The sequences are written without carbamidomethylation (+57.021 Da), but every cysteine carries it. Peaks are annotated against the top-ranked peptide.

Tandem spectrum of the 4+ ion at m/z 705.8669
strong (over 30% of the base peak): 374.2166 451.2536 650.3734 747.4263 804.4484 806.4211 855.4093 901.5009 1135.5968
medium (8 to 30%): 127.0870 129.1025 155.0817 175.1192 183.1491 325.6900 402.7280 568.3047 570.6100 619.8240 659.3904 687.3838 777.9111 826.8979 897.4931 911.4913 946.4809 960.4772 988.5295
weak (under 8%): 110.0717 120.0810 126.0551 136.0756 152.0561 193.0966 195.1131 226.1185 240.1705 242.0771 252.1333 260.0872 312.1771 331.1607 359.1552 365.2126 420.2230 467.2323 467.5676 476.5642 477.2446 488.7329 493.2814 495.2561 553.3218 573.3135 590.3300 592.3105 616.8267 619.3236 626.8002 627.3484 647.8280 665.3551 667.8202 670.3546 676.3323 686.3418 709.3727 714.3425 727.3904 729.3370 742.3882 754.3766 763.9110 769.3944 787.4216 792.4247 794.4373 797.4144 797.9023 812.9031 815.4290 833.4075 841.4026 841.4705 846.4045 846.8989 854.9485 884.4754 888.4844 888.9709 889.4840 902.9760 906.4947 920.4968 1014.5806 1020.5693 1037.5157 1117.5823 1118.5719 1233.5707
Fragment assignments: imm(H) at 110.0717, int(GP-CO) at 127.0870, int(GP) at 155.0817, y1+ at 175.1192, int(PP) at 195.1131, int(PQ) at 226.1185, b3-H2O+ at 242.0771, int(PGP) at 252.1333, b3+ at 260.0872, y2+ at 312.1771, y6++ at 325.6900, a4+ at 331.1607, b4+ at 359.1552, int(GPLP) at 365.2126, y7++ at 374.2166, y8++ at 402.7280, b9++ at 420.2230, y9++ at 451.2536, b14+++ at 476.5642, int(PPPQG) at 477.2446, int(PQGPL) at 493.2814, y5+ at 553.3218, b12-H3PO4++ at 568.3047, b17+++ at 570.6100, int(PPGALH) at 573.3135, int(PPQGPL) at 590.3300, b13-H3PO4++ at 616.8267, y6+ at 650.3734, b14-H3PO4++ at 665.3551, b14++ at 714.3425, b8+ at 742.3882, y7+ at 747.4263, b16-H3PO4++ at 777.9111, y8-NH3+ at 787.4216, y16++ at 794.4373, y8+ at 804.4484, b17-H3PO4++ at 806.4211, b16++ at 826.8979, b17-H2O++ at 846.4045, b17-NH3++ at 846.8989, b18-H3PO4++ at 854.9485, b17++ at 855.4093, y9-NH3+ at 884.4754, y9+ at 901.5009, b19-H3PO4++ at 911.4913, b19++ at 960.4772, b21-H3PO4++ at 988.5295, y10+ at 1014.5806, b21++ at 1037.5157, b12-H3PO4+ at 1135.5968, b12+ at 1233.5707
Ranking:
1. DSGVVGARPRAS[Phospho]PPPQGPLPGPPGALHR | confident
Calculated monoisotopic mass: 2819.4344 Da
Matched intensity: 76%
Organism: Homo sapiens
Observed mass: 2819.438 Da

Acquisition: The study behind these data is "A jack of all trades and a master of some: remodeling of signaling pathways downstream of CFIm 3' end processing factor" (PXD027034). Sample source (organism): Homo sapiens. The sample: material: cultured cells (cell line). The spectra were recorded on Q Exactive HF.